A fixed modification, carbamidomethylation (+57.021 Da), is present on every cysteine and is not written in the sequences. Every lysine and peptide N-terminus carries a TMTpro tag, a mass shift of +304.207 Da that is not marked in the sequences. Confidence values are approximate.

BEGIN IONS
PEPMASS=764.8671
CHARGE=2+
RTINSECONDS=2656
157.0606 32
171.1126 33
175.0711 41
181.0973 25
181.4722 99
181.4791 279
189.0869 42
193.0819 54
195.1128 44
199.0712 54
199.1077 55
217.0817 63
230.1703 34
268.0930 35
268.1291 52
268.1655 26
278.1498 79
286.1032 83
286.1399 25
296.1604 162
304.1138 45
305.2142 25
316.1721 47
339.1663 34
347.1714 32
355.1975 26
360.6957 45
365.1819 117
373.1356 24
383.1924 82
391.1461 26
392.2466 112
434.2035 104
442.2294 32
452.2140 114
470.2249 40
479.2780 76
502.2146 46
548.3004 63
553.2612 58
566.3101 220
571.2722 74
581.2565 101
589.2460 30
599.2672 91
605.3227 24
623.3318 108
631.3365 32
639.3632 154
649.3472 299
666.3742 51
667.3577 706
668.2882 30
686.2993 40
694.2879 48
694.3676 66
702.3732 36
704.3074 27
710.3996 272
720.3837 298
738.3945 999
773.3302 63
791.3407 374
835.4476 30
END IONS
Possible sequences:
  SSSTAPPTSSESS [very strong, 99%]
Chemical formula: C55[13C]7H102N14[15N]2O28 | Calculated mass: 1527.7225 Da | Bond coverage: 7 of 12 | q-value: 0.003 | Observed mass: 1527.720 Da
Peak annotations:
ion	m/z
y2	193.0819
y7	694.2879
y8	791.3407
b1	392.2466
b2	479.2780
b3	566.3101
b4	667.3577
b5	738.3945
b6	835.4476
y2-H2O	175.0711
y3-H2O	304.1138
y4-H2O	391.1461
y8-H2O	773.3302
b3-H2O	548.3004
b4-H2O	649.3472
b5-H2O	720.3837
a4	639.3632
a5	710.3996
PT-CO internal	171.1126
PT-H2O internal	181.0973
ST internal	189.0869
PP internal	195.1128
SE-H2O internal	199.0712
PT internal	199.1077
SE internal	217.0817
PTS-H2O internal	268.1291
PPT-H2O internal	278.1498
PTS internal	286.1399
PPT internal	296.1604
PPTS internal	383.1924
PPTSS internal	470.2249
PTSSE internal	502.2146
PTSSES internal	589.2460
PPTSSE internal	599.2672
intact tag	305.2142

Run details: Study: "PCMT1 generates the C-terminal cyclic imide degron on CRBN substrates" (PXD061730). The study's record names Homo sapiens and Mus musculus. Recorded for this sample: run type: fraction series; material: hippocampus; tmt channels: wild type and Crbn knockout mice (4 each); fraction: 4. Cleaved with trypsin. Instrument: Orbitrap Eclipse (fragmentation by HCD).